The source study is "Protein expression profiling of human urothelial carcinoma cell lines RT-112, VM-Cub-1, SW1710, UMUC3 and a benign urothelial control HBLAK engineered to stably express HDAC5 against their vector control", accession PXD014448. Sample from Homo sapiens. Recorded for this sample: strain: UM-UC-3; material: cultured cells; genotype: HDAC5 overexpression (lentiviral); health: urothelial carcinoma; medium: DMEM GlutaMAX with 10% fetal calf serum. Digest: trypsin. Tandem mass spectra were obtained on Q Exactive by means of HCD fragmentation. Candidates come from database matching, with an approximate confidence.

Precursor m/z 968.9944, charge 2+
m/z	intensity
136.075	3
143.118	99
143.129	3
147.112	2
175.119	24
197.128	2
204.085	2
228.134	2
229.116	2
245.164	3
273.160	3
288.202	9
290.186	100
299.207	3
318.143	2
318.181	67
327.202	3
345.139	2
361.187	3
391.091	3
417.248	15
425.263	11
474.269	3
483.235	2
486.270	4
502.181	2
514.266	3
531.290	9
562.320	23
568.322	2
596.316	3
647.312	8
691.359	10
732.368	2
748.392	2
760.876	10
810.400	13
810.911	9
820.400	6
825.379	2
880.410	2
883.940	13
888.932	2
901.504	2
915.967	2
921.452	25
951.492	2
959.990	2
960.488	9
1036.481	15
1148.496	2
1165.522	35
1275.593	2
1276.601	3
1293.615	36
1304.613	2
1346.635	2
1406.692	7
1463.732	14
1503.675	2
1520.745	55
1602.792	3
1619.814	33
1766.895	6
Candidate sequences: {"[Carbamidomethyl]-IFVGGIKEDTEEHHLR": "40%", "[Carbamidomethyl]-LFVGGIKEDTEEHHLR": "40%"}
The sequence fits with Ile and with Leu.
Ion assignments, taking the likeliest candidate:
- 175.119: y1+ +R
- 288.202: y2+ +L
- 425.263: y3+ +H
- 562.320: y4+ +H
- 691.359: y5+ +E
- 820.400: y6+ +E
- 921.452: y7+ +T
- 1036.481: y8+ +D
- 1165.522: y9+ +E
- 1293.615: y10+ +K
- 647.312: y10++
- 1406.692: y11+ +I
- 1463.732: y12+ +G
- 732.368: y12++
- 1520.745: y13+ +G
- 760.876: y13++
- 1619.814: y14+ +V
- 810.400: y14++
- 1766.895: y15+ +F
- 883.940: y15++
- 318.181: b2+ +[Carbamidomethyl]-IF
- 417.248: b3+ +V
- 474.269: b4+ +G
- 531.290: b5+ +G
- 901.504: b8+ +IKE
- 1148.496: y9-NH3+
- 1275.593: y10-H2O+
- 1276.601: y10-NH3+
- 1602.792: y14-NH3+
- 143.118: a1+
- 290.186: a2+
- 959.990: prec-H2O++
- 960.488: prec-NH3++
- 228.134: int GGI
- 299.207: int GIK
- 327.202: int VGGI
- 361.187: int FVGG